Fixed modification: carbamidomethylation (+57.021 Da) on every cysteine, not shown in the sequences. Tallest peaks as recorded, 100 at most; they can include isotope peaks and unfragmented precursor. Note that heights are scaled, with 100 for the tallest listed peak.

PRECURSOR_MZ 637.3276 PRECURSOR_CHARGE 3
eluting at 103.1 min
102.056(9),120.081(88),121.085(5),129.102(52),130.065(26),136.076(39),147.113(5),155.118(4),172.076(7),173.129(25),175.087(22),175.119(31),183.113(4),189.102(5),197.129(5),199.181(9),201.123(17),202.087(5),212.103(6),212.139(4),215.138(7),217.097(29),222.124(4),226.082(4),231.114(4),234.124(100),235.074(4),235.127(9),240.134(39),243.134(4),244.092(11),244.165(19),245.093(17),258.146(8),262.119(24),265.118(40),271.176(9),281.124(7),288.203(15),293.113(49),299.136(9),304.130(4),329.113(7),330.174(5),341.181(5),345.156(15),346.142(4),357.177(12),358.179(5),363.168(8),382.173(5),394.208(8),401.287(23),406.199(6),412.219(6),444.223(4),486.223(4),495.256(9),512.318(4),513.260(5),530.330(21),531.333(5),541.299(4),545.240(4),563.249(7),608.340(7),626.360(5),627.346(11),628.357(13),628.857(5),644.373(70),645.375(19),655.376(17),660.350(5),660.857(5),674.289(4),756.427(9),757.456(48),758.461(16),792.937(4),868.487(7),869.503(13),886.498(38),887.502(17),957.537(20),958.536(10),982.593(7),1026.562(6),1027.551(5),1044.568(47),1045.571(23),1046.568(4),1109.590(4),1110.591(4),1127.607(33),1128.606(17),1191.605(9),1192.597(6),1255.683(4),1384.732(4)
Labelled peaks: y1 +R at 175.119; y2 +I at 288.203; y3 +I at 401.287; y4 +E at 530.330; y5 +N at 644.373; y6 +I at 757.456; y7 +E at 886.498; y8 +A at 957.537; y9 +S at 1044.568; y10 +M[Oxidation] at 1191.605; y11++ +K at 660.350; b2 +NF at 262.119; b3 +T at 363.168; y2-NH3 at 271.176; y4-H2O at 512.318; y5-H2O at 626.360; y5-NH3 at 627.346; y7-H2O at 868.487; y9-H2O at 1026.562; y9-NH3 at 1027.551; y10-CH4SO at 1127.607; y11-CH4SO++ at 628.357; b2-NH3 at 245.093; b3-H2O at 345.156; b3-NH3 at 346.142; b4-H2O at 444.223; a2 at 234.124; TV-CO internal at 173.129; TV-H2O internal at 183.113; TV internal at 201.123; EI-CO internal at 215.138; NE-H2O internal at 226.082; M[Oxidation]S internal at 235.074; EK-H2O internal at 240.134; EI internal at 243.134; NE internal at 244.092; EK internal at 258.146; EIN internal at 357.177; EINE internal at 486.223; immonium E at 102.056; immonium F at 120.081; immonium F isotope at 121.085; a2 isotope at 235.127; EIN internal isotope at 358.179; y4 isotope at 531.333; y11-CH4SO++ isotope at 628.857; y5 isotope at 645.375; y11++ isotope at 660.857; y6 isotope at 758.461; y7 isotope at 887.502; y8 isotope at 958.536; y9 isotope at 1045.571; y9 2nd isotope at 1046.568; y10-CH4SO isotope at 1128.606
Best hit: NFTVEKM[Oxidation]SAEINEIIR [confident, 99%]
Modified residues: oxidation on M7
Calculated monoisotopic mass: 1908.9615 Da
Error: -0.3 ppm
Matched intensity: 66%
Protein match: Vinculin (VCL, P18206)
Residues: 231-246
Observed mass: 1908.961 Da

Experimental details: Sample origin: Homo sapiens. Cells stimulated with interleukin 1-beta, fractionated into cytoplasmic protein fraction, digested for bottom-up proteomics; data-dependent acquisition on a Q Exactive orbitrap, MaxQuant label-free quantification. Sample conditions: material: primary fibroblasts; treatment: interleukin 1-beta; extract: cytoplasmic fraction; method: Q Exactive, data-dependent, label-free. Digestion was done with trypsin. The spectra were recorded with HCD fragmentation.